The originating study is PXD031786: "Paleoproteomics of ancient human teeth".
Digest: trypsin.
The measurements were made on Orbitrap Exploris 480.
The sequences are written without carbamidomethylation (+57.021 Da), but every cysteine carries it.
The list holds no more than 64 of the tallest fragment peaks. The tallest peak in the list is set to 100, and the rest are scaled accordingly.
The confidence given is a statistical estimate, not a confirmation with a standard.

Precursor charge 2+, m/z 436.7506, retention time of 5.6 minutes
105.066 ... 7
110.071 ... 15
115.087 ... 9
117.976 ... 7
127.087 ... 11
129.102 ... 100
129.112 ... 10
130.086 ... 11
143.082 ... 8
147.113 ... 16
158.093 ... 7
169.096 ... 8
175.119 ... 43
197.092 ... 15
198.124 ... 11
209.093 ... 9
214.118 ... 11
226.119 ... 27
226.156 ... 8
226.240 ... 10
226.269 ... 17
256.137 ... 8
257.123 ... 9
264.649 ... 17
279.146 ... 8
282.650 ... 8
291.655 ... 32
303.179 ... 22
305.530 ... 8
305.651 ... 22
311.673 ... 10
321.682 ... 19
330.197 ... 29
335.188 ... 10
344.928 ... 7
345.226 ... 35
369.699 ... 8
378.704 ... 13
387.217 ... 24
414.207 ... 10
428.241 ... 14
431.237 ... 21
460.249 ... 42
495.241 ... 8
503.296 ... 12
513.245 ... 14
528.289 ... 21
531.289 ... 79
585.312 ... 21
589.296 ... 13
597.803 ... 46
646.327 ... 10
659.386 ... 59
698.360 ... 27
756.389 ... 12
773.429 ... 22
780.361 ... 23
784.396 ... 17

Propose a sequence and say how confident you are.
VNKADAVR
How sure: 0.99
Could also be: -

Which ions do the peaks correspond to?
531.29 [y_5+] | 659.39 [y_6+] | 175.12 [y_1+] | 460.25 [y_4+] | 345.23 [y_3+] | 330.20 [y_6++] | 387.22 [y_7++] | 773.43 [y_7+] | 321.68 [y_6-NH3++] | 197.09 [b_2-NH3+] | 428.24 [prec-NH3++] | 378.70 [y_7-NH3++] | 756.39 [y_7-NH3+] | 198.12 [b_4-H2O++] | 214.12 [b_2+] | 129.11 [immonium R] | 158.09 [y_1-NH3+]

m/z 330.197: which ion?
Ion y_6++ is the peak at m/z 330.197: the last 6 residues (KADAVR), charge 2+.

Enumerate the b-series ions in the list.
b2.

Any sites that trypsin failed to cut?
Cleavage was missed after K3, for a total of 1.

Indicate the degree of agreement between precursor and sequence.
Error -1.1 ppm vs. calculated m/z 436.7511.